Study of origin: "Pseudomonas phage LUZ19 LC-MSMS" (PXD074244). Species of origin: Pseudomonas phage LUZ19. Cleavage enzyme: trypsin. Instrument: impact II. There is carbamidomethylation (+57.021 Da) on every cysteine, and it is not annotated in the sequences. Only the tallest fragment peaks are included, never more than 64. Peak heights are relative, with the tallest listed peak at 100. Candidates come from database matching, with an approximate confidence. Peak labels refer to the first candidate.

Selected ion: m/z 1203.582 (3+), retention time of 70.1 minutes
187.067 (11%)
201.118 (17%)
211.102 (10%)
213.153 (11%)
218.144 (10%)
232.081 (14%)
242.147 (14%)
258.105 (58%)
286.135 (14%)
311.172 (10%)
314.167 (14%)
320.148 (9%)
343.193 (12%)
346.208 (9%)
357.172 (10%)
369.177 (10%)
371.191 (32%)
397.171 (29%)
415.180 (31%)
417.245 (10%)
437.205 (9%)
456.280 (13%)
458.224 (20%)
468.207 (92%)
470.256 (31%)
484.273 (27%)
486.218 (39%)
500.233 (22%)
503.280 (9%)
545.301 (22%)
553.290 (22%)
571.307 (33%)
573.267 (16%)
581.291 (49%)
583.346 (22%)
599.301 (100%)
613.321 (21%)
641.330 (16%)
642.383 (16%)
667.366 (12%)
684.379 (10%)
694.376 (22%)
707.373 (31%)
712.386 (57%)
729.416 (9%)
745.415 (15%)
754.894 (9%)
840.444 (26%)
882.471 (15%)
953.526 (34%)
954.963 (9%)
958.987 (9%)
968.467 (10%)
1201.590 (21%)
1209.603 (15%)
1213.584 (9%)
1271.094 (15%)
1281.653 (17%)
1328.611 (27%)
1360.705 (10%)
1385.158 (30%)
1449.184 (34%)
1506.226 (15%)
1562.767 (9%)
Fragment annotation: [(346.208, "y3 +QAK"), (417.245, "y4 +A"), (545.301, "y5 +Q"), (745.415, "y7 +SI"), (882.471, "y8 +H"), (1281.653, "y12"), (641.330, "y12++"), (754.894, "y14++ +NL"), (1213.584, "y21++"), (1271.094, "y22++ +D"), (1328.611, "y23++ +D"), (1385.158, "y24++ +I"), (1449.184, "y25++ +Q"), (286.135, "b3 +EVG"), (415.180, "b4 +E"), (486.218, "b5 +A"), (599.301, "b6 +L"), (712.386, "b7 +I"), (840.444, "b8 +Q"), (953.526, "b9 +I"), (397.171, "b4-H2O"), (468.207, "b5-H2O"), (581.291, "b6-H2O"), (694.376, "b7-H2O"), (458.224, "a5"), (571.307, "a6"), (242.147, "IQ internal"), (371.191, "GEAL internal")]
Peptide call: EVGEALIQIDDNLDNQM(ox)WNLAEQAHSIQAQAK
Confidence: 98%
Chemical formula: C153H242N44O55S; Calculated monoisotopic mass: 3607.7213 Da; Matched intensity: 59%; Backbone bonds with an ion: 16 of 31; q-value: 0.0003; Neutral mass: 3607.724 Da; Stretches of unproven order: E1-G3, N12-W18, N19-L20, A21-A24, S26-I27, Q30-K32